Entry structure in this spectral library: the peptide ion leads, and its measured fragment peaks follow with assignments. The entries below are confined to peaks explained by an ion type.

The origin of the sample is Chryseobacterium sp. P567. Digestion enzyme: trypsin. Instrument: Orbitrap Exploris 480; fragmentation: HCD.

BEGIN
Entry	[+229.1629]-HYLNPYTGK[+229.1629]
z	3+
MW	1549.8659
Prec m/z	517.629
mass/charge, Int., ion
110.071, 47, immonium H
136.076, 51, immonium Y
230.170, 57, cleaved tag
233.128, 29, int(PY-CO)
261.123, 7, int(PY)
265.650, 13, b2^2+
322.192, 12, b3^2+
367.229, 46, b1
376.276, 38, y1
379.213, 50, b4^2+
388.728, 8, y5-H2O^2+
427.740, 14, b5^2+
433.297, 48, y2
502.298, 7, a2
530.292, 46, b2
534.345, 100, y3
643.376, 23, b3
729.425, 7, a4
757.417, 59, b4
794.461, 16, y5
END
Probability: 0.99